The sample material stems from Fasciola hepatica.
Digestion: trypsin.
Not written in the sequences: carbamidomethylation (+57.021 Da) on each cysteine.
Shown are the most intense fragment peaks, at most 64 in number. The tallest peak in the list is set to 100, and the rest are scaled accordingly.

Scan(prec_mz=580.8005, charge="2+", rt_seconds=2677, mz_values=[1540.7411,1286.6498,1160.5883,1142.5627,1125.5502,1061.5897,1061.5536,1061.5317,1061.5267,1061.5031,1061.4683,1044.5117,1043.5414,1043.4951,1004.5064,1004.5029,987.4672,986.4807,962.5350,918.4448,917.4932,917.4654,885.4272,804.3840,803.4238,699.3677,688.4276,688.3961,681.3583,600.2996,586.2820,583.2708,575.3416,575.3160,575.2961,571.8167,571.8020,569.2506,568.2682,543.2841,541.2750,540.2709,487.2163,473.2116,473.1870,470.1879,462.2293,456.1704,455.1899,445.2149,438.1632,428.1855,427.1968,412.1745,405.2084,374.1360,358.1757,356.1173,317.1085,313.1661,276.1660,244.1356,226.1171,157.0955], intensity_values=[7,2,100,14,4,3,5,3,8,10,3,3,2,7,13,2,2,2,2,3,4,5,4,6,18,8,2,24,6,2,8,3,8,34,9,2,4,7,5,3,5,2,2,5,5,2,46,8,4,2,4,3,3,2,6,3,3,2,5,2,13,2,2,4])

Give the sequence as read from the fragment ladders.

Precursor (2+) at m/z 580.8005: neutral mass 1159.586 Da.

y-ion ladder, read starting at the C-terminus, from H2O plus a proton (19.018):
y2 276.1660: +257.1482 = a gap (could be E + K, or R + T, in either order)
y3 405.2084: +129.0424 = E
y4 462.2293: +57.0209 = G
y5 575.3160: +113.0867 = L/I
y6 688.3961: +113.0801 = L/I
y7 803.4238: +115.0277 = D
y8 917.4654: +114.0416 = N
y9 1004.5029: +87.0375 = S
y10 1061.5267: +57.0238 = G
Subtracting the last y ion from MH+: 99.07 = V

b-ion series, N-terminus onward, starting at 1.007 (a proton):
b(n) 157.0955: +156.0882 = a gap (could be R, or G + V, in either order)
b(n) 358.1757: +201.0802 = a gap (could be N + S, in either order)
b(n) 586.2820: +228.1063 = a gap (could be D + L/I, or E + V, or M + P, in either order)
b(n) 699.3677: +113.0857 = L/I
b(n) 885.4272: +186.0595 = a gap (could be W, or A + D, or E + G, in either order)
b(n) 986.4807: +101.0535 = T
Beyond the last b ion, up to the whole peptide (MH+, less water): 156.10 = R

The matched peptide reads VGSNDLIGETR and has a calculated mass of 1159.583 Da. The masses do not tell L from I, so that choice is not read from the ladders.

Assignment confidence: secure
Peak assignments:
| m/z | ion |
|---|---|
| 1160.59 | precursor |
| 462.23 | y4 |
| 575.32 | y5 |
| 688.40 | y6 |
| 803.42 | y7 |
| 276.17 | y2 |
| 1061.53 | y10 |
| 699.37 | b7 |
| 586.28 | b6 |
| 456.17 | b5-NH3 |
| 1043.50 | y10-H2O |
| 569.25 | b6-NH3 |
| 405.21 | y3 |
| 681.36 | b7-H2O |
| 917.47 | y8 |
| 568.27 | b6-H2O |
| 317.11 | internal SND |
| 571.80 | precursor-H2O 2+ |
| 885.43 | b9 |
| 157.10 | b2 |
| 455.19 | b5-H2O |
| 358.18 | b4 |
| 987.47 | y9-NH3 |
| 1004.50 | y9 |
| 986.48 | b10 |
| 226.12 | b3-H2O |